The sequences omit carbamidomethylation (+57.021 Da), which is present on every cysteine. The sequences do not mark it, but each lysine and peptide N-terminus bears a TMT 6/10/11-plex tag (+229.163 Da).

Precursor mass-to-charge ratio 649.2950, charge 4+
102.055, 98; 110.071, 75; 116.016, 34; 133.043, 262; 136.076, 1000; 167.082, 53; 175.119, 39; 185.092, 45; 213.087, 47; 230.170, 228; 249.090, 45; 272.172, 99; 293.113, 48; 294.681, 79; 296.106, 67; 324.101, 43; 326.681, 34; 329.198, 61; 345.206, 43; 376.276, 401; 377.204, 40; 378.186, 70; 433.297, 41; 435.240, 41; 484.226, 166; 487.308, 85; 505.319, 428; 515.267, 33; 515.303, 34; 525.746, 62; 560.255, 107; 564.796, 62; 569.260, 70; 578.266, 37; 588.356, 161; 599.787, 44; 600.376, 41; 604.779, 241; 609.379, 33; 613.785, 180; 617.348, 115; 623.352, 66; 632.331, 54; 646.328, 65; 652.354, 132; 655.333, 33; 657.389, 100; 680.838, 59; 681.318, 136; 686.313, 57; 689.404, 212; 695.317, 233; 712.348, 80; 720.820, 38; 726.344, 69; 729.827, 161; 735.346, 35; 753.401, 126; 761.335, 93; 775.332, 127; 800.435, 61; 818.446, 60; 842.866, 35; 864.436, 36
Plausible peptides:
1) TTRS[Phospho]PDTSAYCYETM[Oxidation]EK, probability 90%
2) T[Phospho]TRSPDTSAYCYETM[Oxidation]EK, probability 5%
The site of the modification is ambiguous.
Modified residues: phosphorylation on S4 and oxidation on M15; Elemental formula: C100[13C]8H171N24[15N]2O41PS2; Calculated monoisotopic mass: 2593.1483 Da; Precursor mass error: +1.0 ppm; Matched intensity: 77%; Cleavages seen: 10 of 16; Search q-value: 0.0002; Residues whose order the peaks leave open: T1-S4, P5-D6, T7-S8, Y12-E13
Labelled peaks (best match): [(102.06, "imm E"), (133.04, "imm C(cam)"), (136.08, "imm Y"), (185.09, "internal PD-CO"), (213.09, "internal PD"), (230.17, "cleaved tag"), (249.09, "internal TM[Oxidation]"), (293.11, "internal YE"), (294.68, "y3-CH4SO²⁺"), (296.11, "internal YC-CO"), (324.10, "internal YC"), (326.68, "y3²⁺"), (329.20, "b4-H3PO4²⁺"), (345.21, "y4-CH4SO²⁺"), (376.28, "y1"), (377.20, "y4²⁺"), (378.19, "b4²⁺"), (435.24, "b6-H3PO4²⁺"), (484.23, "b6²⁺"), (487.31, "y2-H2O"), (505.32, "y2"), (525.75, "b7-H2O²⁺"), (564.80, "b9-H3PO4²⁺"), (569.26, "b8-H2O²⁺"), (578.27, "b8²⁺"), (588.36, "y3-CH4SO"), (604.78, "b9-H2O²⁺"), (613.79, "b9²⁺"), (646.33, "b10-H3PO4²⁺"), (652.35, "y3"), (657.39, "b4-H3PO4"), (686.31, "b10-H2O²⁺"), (689.40, "y4-CH4SO"), (695.32, "b10²⁺"), (726.34, "b11-H3PO4²⁺"), (753.40, "y4"), (775.33, "b11²⁺"), (818.45, "y5-CH4SO"), (864.44, "y5-H2O")]

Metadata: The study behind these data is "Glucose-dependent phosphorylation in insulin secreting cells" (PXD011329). The sample was obtained from Rattus norvegicus. The sample: strain: INS-1E; material: cell lysate; medium: Krebs-Ringer bicarbonate HEPES buffer; extract: TiO2 phosphopeptide-enriched; multiplexed conditions: high glucose 16.7 mM and low glucose 2.5 mM at 5, 30 and 60 min. Digestion enzyme: trypsin. Which instrument? LTQ Orbitrap Elite.